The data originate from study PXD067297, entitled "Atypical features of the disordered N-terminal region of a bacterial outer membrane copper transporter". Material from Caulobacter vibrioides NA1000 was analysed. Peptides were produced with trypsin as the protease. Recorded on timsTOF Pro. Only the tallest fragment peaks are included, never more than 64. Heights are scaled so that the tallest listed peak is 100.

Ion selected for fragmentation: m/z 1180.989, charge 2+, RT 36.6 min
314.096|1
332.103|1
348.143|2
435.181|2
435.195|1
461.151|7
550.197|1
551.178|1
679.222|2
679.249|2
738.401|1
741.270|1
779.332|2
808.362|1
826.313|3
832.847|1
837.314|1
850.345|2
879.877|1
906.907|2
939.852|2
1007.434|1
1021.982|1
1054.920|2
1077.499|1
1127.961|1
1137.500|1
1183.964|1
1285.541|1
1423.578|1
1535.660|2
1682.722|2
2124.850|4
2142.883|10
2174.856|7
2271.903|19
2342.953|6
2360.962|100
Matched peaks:
348.14,y3
461.15,internal EDSE
550.20,y5
679.25,y6
826.31,y7
832.85,b16-H2O^2+
1007.43,b19^2+
1077.50,b11
1127.96,b21-NH3^2+
1535.66,b15
1682.72,b16
2124.85,b20-H2O
2142.88,b20
2174.86,y20
2271.90,b21
2360.96,prec
Match: SVANDLHAPGDDDDLFEDSEEA (prob. 0.90)
Bond coverage: 8 of 21; From protein: Uncharacterized protein (CCNA_03357, A0A0H3CD23); Observed mass: 2359.963 Da